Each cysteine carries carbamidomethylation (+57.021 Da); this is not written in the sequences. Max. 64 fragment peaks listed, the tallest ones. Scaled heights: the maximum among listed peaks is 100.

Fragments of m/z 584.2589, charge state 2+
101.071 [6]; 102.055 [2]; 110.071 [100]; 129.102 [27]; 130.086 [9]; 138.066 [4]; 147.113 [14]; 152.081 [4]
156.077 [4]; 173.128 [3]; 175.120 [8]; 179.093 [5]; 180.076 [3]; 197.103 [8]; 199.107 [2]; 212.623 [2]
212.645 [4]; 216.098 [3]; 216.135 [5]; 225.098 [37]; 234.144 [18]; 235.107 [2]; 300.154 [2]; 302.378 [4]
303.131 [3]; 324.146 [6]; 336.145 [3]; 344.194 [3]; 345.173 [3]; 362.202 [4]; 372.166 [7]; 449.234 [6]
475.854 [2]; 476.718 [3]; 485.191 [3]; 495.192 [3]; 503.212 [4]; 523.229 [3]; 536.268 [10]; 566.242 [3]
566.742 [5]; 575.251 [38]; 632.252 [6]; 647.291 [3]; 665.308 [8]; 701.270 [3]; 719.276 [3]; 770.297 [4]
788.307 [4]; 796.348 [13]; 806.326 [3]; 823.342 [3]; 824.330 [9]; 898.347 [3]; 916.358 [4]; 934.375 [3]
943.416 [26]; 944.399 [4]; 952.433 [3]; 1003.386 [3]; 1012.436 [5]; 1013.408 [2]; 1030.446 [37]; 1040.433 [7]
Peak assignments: 110.071 (H immonium), 575.251 (precursor-H2O++), 225.098 (b_2+), 1030.446 (y_9+), 129.102 (y_1-H2O+), 943.416 (y_8+), 234.144 (y_2+), 147.113 (y_1+), 796.348 (y_7+), 536.268 (y_5+), 130.086 (y_1-NH3+), 665.308 (y_6+), 197.103 (a_2+), 372.166 (b_3+), 449.234 (y_4+), 632.252 (b_5+), 101.071 (Q immonium), 1012.436 (y_9-H2O+), 216.135 (y_2-H2O+), 362.202 (y_3+), 788.307 (b_7-H2O+), 916.358 (b_8-H2O+), 344.194 (y_3-H2O+), 701.270 (b_6-H2O+), 934.375 (b_8+), 719.276 (b_6+), 216.098 (int SQ), 303.131 (int SSQ), 495.192 (int SFME), 647.291 (y_6-H2O+), 485.191 (b_4-H2O+), 345.173 (y_3-NH3+), 1003.386 (b_9-H2O+), 235.107 (int SF), 102.055 (E immonium)
Call: HSFMESSQSK (firm, 99%)
Modifications: none | Formula: C48H74N14O18S | Monoisotopic mass: 1166.5026 Da | Mass error: +0.5 ppm | Intensity explained: 79% | Backbone bonds with an ion: 9 of 9 | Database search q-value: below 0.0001

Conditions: Organisms in this study: Mus musculus and Rattus norvegicus. Experimental condition: material: brain membrane fraction; treatment: none (input membranes); method: Q Exactive HF-X, HCD top25. Digestion of the proteins employed trypsin. Dissociation method: HCD.